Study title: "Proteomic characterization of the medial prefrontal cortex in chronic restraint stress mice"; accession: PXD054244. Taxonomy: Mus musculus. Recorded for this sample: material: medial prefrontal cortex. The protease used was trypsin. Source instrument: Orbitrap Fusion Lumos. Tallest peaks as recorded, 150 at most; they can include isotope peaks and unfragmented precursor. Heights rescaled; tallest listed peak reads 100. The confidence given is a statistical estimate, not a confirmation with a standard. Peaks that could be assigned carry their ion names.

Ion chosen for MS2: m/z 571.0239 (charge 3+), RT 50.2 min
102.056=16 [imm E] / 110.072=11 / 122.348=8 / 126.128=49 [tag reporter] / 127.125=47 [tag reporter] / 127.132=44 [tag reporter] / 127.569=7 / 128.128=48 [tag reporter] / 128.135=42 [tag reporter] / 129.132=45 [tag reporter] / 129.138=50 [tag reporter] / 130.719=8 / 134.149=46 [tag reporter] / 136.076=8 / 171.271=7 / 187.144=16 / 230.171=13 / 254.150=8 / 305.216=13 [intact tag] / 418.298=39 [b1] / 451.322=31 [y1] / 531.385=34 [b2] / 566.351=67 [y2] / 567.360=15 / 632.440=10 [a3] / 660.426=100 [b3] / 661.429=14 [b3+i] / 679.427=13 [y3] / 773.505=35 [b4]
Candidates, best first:
  [TMTpro]-LLELTGTIDK[TMTpro] | 99%
Theoretical neutral mass: 1710.0424 Da
Precursor error: +4.3 ppm
Explained intensity: 88%
Backbone bonds with an ion: 7 of 9
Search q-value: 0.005
Order not shown by the fragments: T5-T7